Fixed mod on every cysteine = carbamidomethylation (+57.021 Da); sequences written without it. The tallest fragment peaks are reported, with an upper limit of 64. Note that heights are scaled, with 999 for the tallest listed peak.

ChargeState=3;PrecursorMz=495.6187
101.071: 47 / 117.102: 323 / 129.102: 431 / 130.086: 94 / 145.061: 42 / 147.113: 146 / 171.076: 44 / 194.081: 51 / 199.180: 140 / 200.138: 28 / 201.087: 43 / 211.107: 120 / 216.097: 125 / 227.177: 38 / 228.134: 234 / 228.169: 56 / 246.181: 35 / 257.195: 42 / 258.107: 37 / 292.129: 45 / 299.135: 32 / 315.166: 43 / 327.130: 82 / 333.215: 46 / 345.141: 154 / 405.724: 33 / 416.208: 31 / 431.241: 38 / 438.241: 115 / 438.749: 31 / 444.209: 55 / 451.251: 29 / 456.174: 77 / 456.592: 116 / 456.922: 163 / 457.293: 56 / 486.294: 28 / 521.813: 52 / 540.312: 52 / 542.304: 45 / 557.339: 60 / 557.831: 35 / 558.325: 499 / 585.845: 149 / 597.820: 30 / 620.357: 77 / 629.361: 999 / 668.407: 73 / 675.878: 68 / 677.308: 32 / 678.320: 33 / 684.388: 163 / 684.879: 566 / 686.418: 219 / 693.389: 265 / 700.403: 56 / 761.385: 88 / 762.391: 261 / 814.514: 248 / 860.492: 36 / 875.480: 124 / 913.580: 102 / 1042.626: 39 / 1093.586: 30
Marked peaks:
y1	147.11
y2	246.18
y3	333.22
y6	558.33
y7	686.42
y8	814.51
y9	913.58
y9^2	457.29
y10	1042.63
y10^2	521.81
y11^2	557.34
y12^2	585.85
y13^2	629.36
y14^2	693.39
b2	228.13
b3	315.17
y1-18	129.10
y1-17	130.09
y2-18	228.17
y6-18	540.31
y7-18	668.41
y13-18^2	620.36
y14-18^2	684.39
y14-17^2	684.88
b2-17	211.11
a2	200.14
int(SG)	145.06
int(AE)	201.09
int(QS)	216.10
int(KK)	257.20
int(GAE)	258.11
int(SGAE)	345.14
Q immonium	101.07
Call: VQSGAEVKKPGASVK
Posterior probability: 0.99
Mods: none
Chemical formula: C64H113N19O21
Calculated mass: 1483.8358 Da
Cleavages seen: 12 of 14
Precursor neutral mass: 1483.834 Da
Stretches of unproven order: P10-A12

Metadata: Sample species: Homo sapiens. The technique used to fragment the peptides was HCD.